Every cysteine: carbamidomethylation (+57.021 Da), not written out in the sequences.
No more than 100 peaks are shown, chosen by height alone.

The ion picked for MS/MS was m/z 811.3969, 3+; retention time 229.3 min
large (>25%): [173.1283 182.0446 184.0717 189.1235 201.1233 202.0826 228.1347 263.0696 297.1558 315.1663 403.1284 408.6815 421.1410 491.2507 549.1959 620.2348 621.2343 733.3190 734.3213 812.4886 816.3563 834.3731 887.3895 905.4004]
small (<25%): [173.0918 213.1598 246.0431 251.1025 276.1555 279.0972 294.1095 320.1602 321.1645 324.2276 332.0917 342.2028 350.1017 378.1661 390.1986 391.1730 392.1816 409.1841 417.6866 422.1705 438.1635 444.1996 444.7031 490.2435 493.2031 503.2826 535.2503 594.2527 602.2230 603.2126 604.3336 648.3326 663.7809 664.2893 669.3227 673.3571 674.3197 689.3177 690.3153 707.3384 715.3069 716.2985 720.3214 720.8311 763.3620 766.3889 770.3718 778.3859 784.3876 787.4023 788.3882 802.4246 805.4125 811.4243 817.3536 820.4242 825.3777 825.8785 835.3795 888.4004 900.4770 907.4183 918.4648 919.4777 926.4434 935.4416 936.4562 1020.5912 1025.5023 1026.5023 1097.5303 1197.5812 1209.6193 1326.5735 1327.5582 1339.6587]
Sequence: DM(diox)SAQALTAYNQLLDYVINSLG (confidence 0.30)
Precursor neutral mass: 2431.169 Da
Matched peaks: 189.1235 (y2) | 1326.5735 (b12) | 276.1555 (y3) | 503.2826 (y5) | 390.1986 (y4)

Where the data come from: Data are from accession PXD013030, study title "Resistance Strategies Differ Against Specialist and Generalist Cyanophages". Conditions of this sample: organism: Synechococcus; treatment: cyanophage infection. Digested with trypsin. Instrument = Q Exactive; fragmentation = HCD.